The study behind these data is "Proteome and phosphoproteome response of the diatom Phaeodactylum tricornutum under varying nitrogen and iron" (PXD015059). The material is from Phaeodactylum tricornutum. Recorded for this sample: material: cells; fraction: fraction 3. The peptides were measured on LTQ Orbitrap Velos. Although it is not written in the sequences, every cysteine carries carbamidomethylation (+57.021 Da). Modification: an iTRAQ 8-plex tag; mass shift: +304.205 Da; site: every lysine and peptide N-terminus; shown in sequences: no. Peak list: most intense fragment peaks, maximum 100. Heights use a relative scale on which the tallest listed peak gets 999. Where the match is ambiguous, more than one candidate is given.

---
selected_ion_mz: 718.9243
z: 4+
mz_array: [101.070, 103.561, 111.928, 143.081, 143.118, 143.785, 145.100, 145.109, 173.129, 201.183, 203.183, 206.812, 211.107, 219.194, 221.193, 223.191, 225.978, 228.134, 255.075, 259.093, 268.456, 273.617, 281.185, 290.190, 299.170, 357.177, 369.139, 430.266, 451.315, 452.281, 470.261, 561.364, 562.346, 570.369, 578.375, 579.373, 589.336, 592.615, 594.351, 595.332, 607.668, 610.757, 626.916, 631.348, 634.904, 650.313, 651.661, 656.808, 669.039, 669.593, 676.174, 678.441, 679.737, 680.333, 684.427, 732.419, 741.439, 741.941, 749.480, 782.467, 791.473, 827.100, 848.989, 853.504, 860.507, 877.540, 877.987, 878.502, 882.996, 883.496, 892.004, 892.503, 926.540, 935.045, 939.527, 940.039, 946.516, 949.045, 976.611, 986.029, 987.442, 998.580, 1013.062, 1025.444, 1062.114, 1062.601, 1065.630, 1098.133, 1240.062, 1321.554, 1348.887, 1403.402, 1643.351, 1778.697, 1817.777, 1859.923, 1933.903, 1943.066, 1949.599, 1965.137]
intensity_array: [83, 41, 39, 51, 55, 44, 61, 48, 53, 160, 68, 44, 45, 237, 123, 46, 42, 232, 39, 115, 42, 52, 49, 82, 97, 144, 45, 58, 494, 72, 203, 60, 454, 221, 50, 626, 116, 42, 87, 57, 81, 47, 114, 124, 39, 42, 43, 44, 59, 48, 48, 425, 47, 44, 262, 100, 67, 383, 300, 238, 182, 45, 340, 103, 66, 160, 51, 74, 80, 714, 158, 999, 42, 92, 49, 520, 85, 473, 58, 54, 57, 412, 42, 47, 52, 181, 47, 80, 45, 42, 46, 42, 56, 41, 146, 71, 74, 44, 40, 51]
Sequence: FAALKLDDVDSIVQAVQK
Match probability: 99%
Mods: only the fixed ones
Molecular formula: C109[13C]21H218N31[15N]3O37
Precursor mass error: -5.5 ppm
Residues the ladder does not order: L4-K5
Assigned peaks:
| m/z | ion |
|---|---|
| 101.070 | imm Q |
| 143.081 | int AA |
| 228.134 | int VQ |
| 290.190 | y2²⁺ |
| 299.170 | int VQA |
| 451.315 | y1 |
| 452.281 | b1 |
| 561.364 | b5-H2O²⁺ |
| 562.346 | y2-NH3 |
| 570.369 | b5²⁺ |
| 579.373 | y2 |
| 594.351 | b3 |
| 626.916 | b6²⁺ |
| 678.441 | y3 |
| 684.427 | b7²⁺ |
| 741.941 | b8²⁺ |
| 749.480 | y4 |
| 782.467 | b9-H2O²⁺ |
| 791.473 | b9²⁺ |
| 848.989 | b10²⁺ |
| 860.507 | y5-NH3 |
| 877.540 | y5 |
| 883.496 | b11-H2O²⁺ |
| 892.503 | b11²⁺ |
| 940.039 | b12-H2O²⁺ |
| 949.045 | b12²⁺ |
| 976.611 | y6 |
| 998.580 | b13²⁺ |
| 1062.601 | b14²⁺ |
| 1098.133 | b15²⁺ |